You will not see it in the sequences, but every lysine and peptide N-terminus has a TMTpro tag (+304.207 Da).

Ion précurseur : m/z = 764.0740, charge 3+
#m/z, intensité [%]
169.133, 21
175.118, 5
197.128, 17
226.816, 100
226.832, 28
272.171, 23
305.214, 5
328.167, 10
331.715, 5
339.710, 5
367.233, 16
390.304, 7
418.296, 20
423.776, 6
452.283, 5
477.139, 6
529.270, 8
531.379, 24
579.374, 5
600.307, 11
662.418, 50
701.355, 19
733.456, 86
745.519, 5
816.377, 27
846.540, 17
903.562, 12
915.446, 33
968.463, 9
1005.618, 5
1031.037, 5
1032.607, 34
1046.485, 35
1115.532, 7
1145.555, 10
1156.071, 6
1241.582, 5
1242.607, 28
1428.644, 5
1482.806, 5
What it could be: {"LLMAIGEPVM(ox)VDTAQEPR": "fairly high, 90%", "LLMAIGEP(ox)VMVDTAQEPR": "very low, 10%"}
Mods: oxidation on M10 | Chemical formula: C93[13C]7H169N23[15N]2O31S2 | Mass error: -1.4 ppm | Explained intensity: 58% | Bonds covered: 14 of 17 | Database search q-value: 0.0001 | Residues the ladder does not order: P8-M10, Q15-E16
Peaks accounted for (first sequence):
175.12 → y1+ +R
272.17 → y2+ +P
529.27 → y4+ +QE
600.31 → y5+ +A
701.36 → y6+ +T
816.38 → y7+ +D
915.45 → y8+ +V
418.30 → b1+ +L
531.38 → b2+ +L
662.42 → b3+ +M
733.46 → b4+ +A
846.54 → b5+ +I
903.56 → b6+ +G
1032.61 → b7+ +E
1241.58 → y11-NH3+
390.30 → a1+
169.13 → int(PV-CO)
197.13 → int(PV)
305.21 → cleaved tag

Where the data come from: The digesting enzyme was trypsin. Data were collected on Orbitrap Fusion Lumos.